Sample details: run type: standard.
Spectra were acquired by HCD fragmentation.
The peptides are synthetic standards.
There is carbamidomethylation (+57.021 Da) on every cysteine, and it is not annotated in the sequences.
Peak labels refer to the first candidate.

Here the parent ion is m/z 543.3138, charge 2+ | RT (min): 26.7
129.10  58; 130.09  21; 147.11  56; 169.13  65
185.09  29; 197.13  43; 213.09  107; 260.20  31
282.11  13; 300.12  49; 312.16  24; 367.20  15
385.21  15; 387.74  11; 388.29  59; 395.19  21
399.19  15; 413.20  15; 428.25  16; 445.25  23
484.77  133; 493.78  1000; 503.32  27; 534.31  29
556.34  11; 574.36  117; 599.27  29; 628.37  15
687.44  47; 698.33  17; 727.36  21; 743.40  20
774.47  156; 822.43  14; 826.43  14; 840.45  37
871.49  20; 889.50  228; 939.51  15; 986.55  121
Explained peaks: y1+ +K 147.11; y2+ +L 260.20; y3+ +K 388.29; y4+ +D 503.32; y5+ +A 574.36; y6+ +I 687.44; y7+ +S 774.47; y7++ 387.74; y8+ +D 889.50; y8++ 445.25; y9+ +P 986.55; y9++ 493.78; b2+ +VP 197.13; b3+ +D 312.16; b4+ +S 399.19; b7+ +IAD 698.33; b8+ +K 826.43; b9+ +L 939.51; y1-H2O+ 129.10; y1-NH3+ 130.09; y5-H2O+ 556.34; y8-H2O+ 871.49; y9-H2O++ 484.77; a2+ 169.13; precursor-H2O++ 534.31; int(PD-CO) 185.09; int(PD) 213.09; int(PDS-H2O) 282.11; int(PDS) 300.12; int(PDSI) 413.20; int(IADK) 428.25; int(PDSIAD) 599.27
Possible peptides: {"VPDSIADKLK": "confident"}
Theoretical neutral mass: 1084.6128 Da; Backbone bonds with an ion: 9 of 9; Residues the ladder does not order: none